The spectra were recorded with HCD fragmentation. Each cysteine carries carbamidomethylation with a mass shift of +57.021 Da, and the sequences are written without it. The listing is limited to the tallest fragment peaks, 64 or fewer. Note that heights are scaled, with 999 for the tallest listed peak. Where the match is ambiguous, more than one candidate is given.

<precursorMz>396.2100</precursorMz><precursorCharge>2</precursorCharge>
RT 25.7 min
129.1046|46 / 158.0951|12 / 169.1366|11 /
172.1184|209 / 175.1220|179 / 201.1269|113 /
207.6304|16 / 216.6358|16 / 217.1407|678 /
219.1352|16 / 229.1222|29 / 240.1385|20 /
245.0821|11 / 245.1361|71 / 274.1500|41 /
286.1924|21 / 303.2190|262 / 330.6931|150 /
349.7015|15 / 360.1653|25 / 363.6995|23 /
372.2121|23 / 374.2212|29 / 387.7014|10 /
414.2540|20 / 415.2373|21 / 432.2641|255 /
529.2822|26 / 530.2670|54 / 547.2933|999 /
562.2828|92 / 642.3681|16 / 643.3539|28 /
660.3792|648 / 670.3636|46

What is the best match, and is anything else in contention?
{"MLDEKR": "very high, 99%"}

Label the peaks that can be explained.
{"158.0951": "y1-NH3", "175.1220": "y1", "201.1269": "int. LD-CO", "217.1407": "a2", "229.1222": "int. LD", "245.0821": "int. DE", "245.1361": "b2", "274.1500": "y4 2+", "286.1924": "y2-NH3", "303.2190": "y2", "330.6931": "y5 2+", "360.1653": "b3", "387.7014": "prec-NH3 2+", "414.2540": "y3-H2O", "415.2373": "y3-NH3", "432.2641": "y3", "529.2822": "y4-H2O", "530.2670": "y4-NH3", "547.2933": "y4", "642.3681": "y5-H2O", "643.3539": "y5-NH3", "660.3792": "y5"}